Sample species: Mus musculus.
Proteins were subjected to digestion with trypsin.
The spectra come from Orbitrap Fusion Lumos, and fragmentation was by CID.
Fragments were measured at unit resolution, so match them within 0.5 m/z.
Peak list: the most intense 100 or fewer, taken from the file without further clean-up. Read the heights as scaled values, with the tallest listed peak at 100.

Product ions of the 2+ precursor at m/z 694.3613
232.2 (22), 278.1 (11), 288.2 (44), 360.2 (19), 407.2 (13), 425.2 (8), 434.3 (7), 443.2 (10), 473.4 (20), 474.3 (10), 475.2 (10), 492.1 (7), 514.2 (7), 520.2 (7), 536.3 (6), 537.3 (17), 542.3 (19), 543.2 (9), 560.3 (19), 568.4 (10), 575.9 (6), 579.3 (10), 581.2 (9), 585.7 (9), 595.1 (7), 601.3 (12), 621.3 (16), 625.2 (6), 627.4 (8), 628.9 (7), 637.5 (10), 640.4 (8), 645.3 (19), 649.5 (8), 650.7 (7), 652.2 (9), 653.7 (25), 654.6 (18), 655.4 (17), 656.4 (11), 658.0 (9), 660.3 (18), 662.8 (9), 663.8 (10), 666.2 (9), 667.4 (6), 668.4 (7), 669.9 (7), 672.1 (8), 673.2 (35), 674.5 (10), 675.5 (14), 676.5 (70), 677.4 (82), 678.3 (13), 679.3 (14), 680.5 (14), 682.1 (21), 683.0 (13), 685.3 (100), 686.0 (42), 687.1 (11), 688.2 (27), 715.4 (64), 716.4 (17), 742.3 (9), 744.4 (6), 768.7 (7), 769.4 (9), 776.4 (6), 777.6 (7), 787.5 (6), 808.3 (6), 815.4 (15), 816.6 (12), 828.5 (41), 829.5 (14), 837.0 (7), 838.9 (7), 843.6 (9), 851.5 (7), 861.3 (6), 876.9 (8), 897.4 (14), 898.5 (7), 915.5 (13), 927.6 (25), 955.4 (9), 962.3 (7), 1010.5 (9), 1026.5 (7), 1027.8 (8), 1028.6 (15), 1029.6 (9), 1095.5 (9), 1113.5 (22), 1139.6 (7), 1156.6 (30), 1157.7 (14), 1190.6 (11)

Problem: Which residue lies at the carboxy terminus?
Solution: Arginine, i.e. R.

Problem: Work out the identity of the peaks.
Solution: y2 (232.2); y3 (360.2); b4-H2O (443.2); y4 (473.4); b5-H2O (542.3); b5-H2O isotope (543.2); b5 (560.3); y10++ (579.3); y5 (601.3); b6 (673.2); prec-H2O++ (685.3); y6 (715.4); y6 isotope (716.4); b7-H2O (769.4); b7 (787.5); y7 (828.5); y7 isotope (829.5); b8-H2O (897.4); b8 (915.5); y8 (927.6); b9-H2O (1010.5); b9 (1028.6); b9 isotope (1029.6); b10 (1156.6); y10 (1157.7)

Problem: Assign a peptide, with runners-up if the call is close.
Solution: ETTEVINQLQGR
Confidence in the match: very high

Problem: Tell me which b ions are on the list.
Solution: b5, b6, b7, b8, b9 and b10.

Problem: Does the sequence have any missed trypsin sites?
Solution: Missed cleavages: none.

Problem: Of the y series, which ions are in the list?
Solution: y2, y3, y4, y5, y6, y7, y8 and y10.

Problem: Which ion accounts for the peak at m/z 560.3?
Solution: m/z 560.3 is labelled b5, which refers to the first 5 residues (ETTEV), charge 1+.